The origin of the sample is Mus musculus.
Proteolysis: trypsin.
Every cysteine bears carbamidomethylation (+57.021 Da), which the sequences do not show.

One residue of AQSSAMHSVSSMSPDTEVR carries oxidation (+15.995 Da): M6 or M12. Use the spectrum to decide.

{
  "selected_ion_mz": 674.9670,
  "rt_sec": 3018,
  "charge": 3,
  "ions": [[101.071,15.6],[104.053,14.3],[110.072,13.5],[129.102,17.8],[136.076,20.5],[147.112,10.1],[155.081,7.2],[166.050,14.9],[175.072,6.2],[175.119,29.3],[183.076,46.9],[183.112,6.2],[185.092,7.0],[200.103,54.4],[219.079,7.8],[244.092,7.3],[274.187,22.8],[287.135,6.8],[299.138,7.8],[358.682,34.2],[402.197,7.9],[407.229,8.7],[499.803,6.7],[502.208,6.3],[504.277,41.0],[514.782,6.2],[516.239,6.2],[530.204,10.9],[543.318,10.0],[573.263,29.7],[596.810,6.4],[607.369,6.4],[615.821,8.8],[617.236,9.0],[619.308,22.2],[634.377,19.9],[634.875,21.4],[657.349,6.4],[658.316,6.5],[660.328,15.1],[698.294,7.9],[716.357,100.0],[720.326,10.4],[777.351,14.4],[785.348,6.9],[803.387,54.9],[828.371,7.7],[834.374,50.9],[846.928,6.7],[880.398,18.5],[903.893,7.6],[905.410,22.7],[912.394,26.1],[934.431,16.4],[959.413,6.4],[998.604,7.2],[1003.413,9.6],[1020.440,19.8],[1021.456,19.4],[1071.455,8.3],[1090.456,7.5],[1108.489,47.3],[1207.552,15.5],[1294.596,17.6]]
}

The site is M6, and the peptide is written AQSSAM[Oxidation]HSVSSMSPDTEVR. M6 accounts for y9 at 1021.456, y10 at 1108.489 and y12 at 1294.596, which M12 cannot do.

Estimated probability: 0.99
Interpreted peaks: 175.12 (y1), 274.19 (y2), 504.28 (y4), 619.31 (y5), 716.36 (y6), 358.68 (y6(2+)), 803.39 (y7), 402.20 (y7(2+)), 934.43 (y8), 1021.46 (y9), 1108.49 (y10), 1207.55 (y11), 1294.60 (y12), 912.39 (y17(2+)), 200.10 (b2), 287.14 (b3), 880.40 (y17-64(2+)), 903.89 (y17-17(2+)), 183.08 (b2-17), 1071.46 (b11-18), 175.07 (int SS), 185.09 (int SP), 219.08 (int AM[Oxidation]), 101.07 (imm. Q), 104.05 (imm. M), 110.07 (imm. H)
Further peaks fit a co-eluting peptide: DSQDAGGFGPEDR (2+, m/z 675.78): 516.24 (y4), 573.26 (y5), 720.33 (y6), 777.35 (y7), 834.37 (y8), 905.41 (y9), 1020.44 (y10)